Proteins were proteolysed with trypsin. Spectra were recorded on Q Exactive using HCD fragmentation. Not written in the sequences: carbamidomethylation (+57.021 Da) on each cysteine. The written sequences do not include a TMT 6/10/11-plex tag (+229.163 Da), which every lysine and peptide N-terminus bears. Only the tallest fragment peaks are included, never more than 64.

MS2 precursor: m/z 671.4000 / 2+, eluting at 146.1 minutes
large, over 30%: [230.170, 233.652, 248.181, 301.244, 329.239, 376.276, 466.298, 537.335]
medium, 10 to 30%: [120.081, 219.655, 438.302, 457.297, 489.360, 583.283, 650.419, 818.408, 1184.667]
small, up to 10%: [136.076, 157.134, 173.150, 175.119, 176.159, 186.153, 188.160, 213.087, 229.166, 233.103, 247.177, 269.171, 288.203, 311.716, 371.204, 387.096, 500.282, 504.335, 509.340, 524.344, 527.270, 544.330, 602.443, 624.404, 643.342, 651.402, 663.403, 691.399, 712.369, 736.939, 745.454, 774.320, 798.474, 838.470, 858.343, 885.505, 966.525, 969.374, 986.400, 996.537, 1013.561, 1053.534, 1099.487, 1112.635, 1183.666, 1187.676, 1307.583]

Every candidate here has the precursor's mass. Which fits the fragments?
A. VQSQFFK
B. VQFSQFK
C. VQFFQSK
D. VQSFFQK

Answer: D
Matched b and y fragment ions: 8 for A, 8 for B, 6 for C and 12 for D.

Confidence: 0.99
Matched peaks: imm(F) 120.081 | cleaved tag 230.170 | a1 301.244 | b1 329.239 | y1 376.276 | b2 457.297 | y2 504.335 | b3 544.330 | y3 651.402 | a4 663.403 | b4 691.399 | y4 798.474 | b5 838.470 | y5 885.505 | b6 966.525 | y6-NH3 996.537 | y6 1013.561